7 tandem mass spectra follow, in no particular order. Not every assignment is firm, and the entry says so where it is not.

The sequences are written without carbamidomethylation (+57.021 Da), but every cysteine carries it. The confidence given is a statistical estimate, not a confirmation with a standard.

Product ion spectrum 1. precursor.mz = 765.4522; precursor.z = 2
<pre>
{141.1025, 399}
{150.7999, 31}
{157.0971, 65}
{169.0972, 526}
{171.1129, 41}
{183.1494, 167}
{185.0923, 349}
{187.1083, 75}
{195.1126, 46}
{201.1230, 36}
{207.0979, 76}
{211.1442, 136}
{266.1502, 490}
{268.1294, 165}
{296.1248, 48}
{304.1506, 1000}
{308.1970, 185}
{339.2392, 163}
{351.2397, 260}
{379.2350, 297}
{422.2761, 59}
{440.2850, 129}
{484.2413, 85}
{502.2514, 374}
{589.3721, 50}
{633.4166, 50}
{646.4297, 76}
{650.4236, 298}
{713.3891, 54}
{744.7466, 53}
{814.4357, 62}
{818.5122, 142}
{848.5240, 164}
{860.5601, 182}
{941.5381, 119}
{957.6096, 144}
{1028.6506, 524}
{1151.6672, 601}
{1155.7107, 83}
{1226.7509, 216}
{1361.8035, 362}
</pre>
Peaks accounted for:
141.1025	a2
157.0971	internal PS-CO
169.0972	b2
183.1494	internal PL-CO
185.0923	internal PS
195.1126	internal PP
207.0979	y2
211.1442	internal PL
266.1502	b3
304.1506	y3
308.1970	internal PPL
339.2392	internal PIK
351.2397	a4
379.2350	b4
440.2850	internal PIKT
484.2413	y5-H2O
502.2514	y5
589.3721	b6
646.4297	internal PPLPIK
650.4236	internal PLPIKT
818.5122	b8
941.5381	y9
1028.6506	b10
1151.6672	y11
1226.7509	b12
1361.8035	y13
Peptide: APPLPIKTPIPTPST
Reliability: 99%
Alternatives: none in contention
Explained intensity: 85%

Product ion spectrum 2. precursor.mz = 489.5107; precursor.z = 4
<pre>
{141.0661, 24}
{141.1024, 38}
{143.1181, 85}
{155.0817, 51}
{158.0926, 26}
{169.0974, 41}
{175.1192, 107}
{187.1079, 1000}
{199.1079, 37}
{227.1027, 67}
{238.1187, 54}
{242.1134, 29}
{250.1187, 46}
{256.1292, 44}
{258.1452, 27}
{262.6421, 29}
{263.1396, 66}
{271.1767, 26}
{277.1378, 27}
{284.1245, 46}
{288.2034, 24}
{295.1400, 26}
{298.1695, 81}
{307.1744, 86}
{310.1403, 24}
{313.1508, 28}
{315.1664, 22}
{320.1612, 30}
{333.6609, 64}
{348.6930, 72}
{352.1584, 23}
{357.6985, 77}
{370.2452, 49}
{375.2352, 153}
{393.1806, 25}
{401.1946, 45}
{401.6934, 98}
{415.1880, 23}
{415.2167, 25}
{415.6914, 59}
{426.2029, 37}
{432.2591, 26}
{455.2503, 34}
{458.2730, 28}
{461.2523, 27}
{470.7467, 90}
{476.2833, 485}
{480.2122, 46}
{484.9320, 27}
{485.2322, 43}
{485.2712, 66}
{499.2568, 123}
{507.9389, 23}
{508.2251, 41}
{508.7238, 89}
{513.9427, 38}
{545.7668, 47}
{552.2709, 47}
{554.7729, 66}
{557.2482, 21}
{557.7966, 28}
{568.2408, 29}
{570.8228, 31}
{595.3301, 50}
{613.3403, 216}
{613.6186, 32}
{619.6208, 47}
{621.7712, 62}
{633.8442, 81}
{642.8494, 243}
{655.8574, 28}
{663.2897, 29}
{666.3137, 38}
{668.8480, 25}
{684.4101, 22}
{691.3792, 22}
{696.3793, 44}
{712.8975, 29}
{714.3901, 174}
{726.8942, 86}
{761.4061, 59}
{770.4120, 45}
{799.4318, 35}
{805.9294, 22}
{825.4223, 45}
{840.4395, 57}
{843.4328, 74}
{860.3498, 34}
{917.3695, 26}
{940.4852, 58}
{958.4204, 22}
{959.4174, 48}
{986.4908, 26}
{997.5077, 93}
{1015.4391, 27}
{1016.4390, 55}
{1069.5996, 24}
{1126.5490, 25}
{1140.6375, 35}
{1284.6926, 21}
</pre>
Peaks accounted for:
141.1024	b3-H2O(2+)
143.1181	a2
169.0974	y2-H2O
187.1079	y2
238.1187	internal PAS-H2O
242.1134	internal SGP
256.1292	internal PAS
258.1452	y3
271.1767	internal KAA
313.1508	internal ASGP
315.1664	internal KAD
370.2452	b4
461.2523	b15(3+)
484.9320	b16(3+)
485.2322	y6-H2O
485.2712	b5
513.9427	b17(3+)
570.8228	b12(2+)
633.8442	b14-H2O(2+)
642.8494	b14(2+)
684.4101	b7
691.3792	b15(2+)
726.8942	b16(2+)
761.4061	b17-H2O(2+)
770.4120	b17(2+)
799.4318	b8
805.9294	b18(2+)
840.4395	b19-H2O(2+)
1069.5996	b11
1140.6375	b12
1284.6926	b14
Peptide: GIKADKADKAAASGPASASAPA
Reliability: 99%
Alternatives: none in contention
Explained intensity: 38%

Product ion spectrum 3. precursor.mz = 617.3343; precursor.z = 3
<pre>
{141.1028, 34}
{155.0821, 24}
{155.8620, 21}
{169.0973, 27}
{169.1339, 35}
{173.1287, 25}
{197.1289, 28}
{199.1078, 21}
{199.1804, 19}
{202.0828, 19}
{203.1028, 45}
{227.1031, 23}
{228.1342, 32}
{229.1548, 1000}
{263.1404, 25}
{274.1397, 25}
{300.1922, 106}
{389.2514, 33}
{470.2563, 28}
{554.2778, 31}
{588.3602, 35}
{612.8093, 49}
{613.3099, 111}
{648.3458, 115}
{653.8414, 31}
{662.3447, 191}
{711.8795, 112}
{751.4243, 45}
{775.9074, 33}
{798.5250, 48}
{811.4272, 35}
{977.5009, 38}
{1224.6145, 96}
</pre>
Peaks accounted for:
141.1028	internal AP-CO
169.0973	internal AP
202.0828	internal SN
228.1342	internal VQ
229.1548	y2
263.1404	internal VY
300.1922	y3
588.3602	b5
612.8093	b12(2+)
662.3447	b13(2+)
711.8795	b14(2+)
751.4243	b6
775.9074	b15(2+)
811.4272	b16(2+)
1224.6145	b12
Peptide: GRKFVYAGSNSGVVQAPL
Reliability: 90%
Alternatives: none in contention
Explained intensity: 72%

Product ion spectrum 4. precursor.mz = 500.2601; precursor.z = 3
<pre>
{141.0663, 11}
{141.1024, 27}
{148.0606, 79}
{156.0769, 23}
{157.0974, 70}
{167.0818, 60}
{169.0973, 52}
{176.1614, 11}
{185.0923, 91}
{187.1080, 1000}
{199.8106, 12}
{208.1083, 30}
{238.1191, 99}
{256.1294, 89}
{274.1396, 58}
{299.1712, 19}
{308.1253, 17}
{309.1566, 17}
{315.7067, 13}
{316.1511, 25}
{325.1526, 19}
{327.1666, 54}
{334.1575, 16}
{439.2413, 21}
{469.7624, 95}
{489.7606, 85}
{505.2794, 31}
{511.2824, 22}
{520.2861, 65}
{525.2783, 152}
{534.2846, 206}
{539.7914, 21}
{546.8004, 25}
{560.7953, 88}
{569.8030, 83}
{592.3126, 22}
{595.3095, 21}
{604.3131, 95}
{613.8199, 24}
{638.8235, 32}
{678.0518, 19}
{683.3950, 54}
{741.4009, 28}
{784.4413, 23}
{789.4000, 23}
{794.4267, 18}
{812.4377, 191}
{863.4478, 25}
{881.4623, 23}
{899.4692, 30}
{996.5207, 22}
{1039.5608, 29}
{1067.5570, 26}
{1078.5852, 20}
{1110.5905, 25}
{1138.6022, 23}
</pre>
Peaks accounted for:
157.0974	internal PS-CO
167.0818	internal PS-H2O
169.0973	y2-H2O
185.0923	internal PS
187.1080	y2
256.1294	y3-H2O
274.1396	y3
327.1666	internal AAPS
489.7606	b10-H2O(2+)
525.2783	b11-H2O(2+)
534.2846	b11(2+)
560.7953	b12-H2O(2+)
569.8030	b12(2+)
604.3131	b13-H2O(2+)
741.4009	b7
784.4413	a8
794.4267	b8-H2O
812.4377	b8
996.5207	b10
1039.5608	a11
1067.5570	b11
1138.6022	b12
Peptide: EGKQRAAAPSAASSPA
Reliability: 90%
Alternatives: none in contention
Explained intensity: 71%

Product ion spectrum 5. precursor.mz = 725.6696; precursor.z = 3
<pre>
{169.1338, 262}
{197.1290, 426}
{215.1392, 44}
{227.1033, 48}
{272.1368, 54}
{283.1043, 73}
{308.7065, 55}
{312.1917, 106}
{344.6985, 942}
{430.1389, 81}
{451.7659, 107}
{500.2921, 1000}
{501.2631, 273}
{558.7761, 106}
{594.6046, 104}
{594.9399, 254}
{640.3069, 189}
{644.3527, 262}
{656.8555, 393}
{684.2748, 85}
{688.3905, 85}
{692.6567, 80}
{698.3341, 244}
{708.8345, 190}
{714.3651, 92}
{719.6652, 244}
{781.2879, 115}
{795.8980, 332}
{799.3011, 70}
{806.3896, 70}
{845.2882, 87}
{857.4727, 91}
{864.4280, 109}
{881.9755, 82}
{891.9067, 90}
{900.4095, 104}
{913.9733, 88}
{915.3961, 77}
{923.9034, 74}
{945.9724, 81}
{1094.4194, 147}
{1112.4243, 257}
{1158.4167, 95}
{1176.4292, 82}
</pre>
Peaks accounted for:
197.1290	y2-H2O
215.1392	y2
283.1043	b3-H2O
312.1917	y3
430.1389	b4-H2O
500.2921	y8(2+)
656.8555	y11(2+)
684.2748	b6-CH4SO
714.3651	y12(2+)
719.6652	precursor-H2O(3+)
795.8980	y13(2+)
799.3011	b7-CH4SO
845.2882	b7-H2O
864.4280	y14(2+)
923.9034	b15-NH3(2+)
1112.4243	b10-CH4SO
1158.4167	b10-H2O
1176.4292	b10
Peptide: EGNM(ox)HYDTPDIRRFDPVP
Reliability: 90%
Alternatives: none in contention
Explained intensity: 47%

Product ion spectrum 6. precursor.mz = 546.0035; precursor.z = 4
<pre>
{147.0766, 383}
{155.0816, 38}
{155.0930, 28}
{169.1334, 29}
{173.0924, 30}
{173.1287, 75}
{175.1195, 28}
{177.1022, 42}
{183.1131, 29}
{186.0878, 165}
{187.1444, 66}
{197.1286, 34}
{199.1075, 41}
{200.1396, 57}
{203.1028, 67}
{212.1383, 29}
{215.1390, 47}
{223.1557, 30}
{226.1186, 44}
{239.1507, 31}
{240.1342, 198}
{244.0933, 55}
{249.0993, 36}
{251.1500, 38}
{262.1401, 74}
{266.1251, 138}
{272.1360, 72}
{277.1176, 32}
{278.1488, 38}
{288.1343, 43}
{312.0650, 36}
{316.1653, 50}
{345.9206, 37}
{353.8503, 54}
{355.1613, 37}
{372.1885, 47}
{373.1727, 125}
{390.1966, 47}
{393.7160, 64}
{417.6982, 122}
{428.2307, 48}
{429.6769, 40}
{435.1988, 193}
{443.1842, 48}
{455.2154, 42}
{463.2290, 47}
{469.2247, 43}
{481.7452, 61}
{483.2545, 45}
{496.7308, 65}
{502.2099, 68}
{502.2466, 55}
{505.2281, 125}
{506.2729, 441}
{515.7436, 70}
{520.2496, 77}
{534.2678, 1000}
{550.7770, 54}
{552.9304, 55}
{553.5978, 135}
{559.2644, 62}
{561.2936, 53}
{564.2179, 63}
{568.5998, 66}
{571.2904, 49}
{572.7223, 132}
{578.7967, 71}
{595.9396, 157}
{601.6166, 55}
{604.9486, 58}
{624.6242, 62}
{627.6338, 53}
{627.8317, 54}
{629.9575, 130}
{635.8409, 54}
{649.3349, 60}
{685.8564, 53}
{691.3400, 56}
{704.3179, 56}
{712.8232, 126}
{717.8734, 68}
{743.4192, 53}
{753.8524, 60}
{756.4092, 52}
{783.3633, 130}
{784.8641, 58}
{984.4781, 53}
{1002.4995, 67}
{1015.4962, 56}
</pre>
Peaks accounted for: -
Peptide: no confident match

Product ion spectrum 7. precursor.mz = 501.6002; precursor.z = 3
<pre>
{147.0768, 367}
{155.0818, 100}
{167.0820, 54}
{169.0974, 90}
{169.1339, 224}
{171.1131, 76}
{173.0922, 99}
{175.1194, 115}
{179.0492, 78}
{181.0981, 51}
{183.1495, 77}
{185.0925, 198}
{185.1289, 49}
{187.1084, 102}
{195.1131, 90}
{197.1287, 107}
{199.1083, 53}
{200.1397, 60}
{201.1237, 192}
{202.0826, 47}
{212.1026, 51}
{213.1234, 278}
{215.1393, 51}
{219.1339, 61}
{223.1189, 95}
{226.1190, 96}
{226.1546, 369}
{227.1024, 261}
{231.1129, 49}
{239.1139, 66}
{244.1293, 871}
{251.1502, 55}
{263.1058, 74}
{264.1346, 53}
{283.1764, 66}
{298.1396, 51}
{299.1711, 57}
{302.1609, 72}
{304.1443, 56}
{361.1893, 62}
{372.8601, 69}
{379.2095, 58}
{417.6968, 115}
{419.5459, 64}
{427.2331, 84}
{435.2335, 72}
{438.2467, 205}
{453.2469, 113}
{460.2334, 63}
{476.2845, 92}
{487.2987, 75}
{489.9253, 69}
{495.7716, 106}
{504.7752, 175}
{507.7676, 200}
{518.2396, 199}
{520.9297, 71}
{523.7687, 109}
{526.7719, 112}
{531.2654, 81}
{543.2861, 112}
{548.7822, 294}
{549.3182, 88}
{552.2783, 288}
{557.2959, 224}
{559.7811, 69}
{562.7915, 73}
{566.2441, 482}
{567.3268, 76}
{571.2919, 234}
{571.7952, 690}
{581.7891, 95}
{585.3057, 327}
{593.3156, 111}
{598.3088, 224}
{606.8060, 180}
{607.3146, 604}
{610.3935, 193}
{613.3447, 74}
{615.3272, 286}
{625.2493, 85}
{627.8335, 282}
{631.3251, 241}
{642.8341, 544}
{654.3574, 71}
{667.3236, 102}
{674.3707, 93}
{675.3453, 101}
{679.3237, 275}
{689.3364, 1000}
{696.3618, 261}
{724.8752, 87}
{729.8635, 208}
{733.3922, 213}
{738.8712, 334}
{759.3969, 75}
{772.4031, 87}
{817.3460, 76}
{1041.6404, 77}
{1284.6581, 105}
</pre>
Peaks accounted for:
200.1397	b2
201.1237	y2-H2O
219.1339	y2
299.1711	internal GAAV
507.7676	b9(2+)
543.2861	b10(2+)
562.7915	b11-H2O(2+)
571.7952	b11(2+)
598.3088	b12-H2O(2+)
607.3146	b12(2+)
642.8341	b13(2+)
733.3922	b6
1284.6581	b13
Peptide: KAKEFEPPSAGAAVT
Reliability: 95%
Alternatives: none in contention
Explained intensity: 19%

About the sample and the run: The study identifies MHC class II peptides from Francisella tularensis presented by mouse bone marrow-derived dendritic cells infected with the LVS strain or its dsbA deletion mutant, with lipopolysaccharide-stimulated uninfected cells as controls. It also compares the proteomes of in vitro cultured LVS and LVS dsbA mutant bacteria by label-free quantitation. The peptides were analyzed without enzymatic digestion. Instrument | Q Exactive.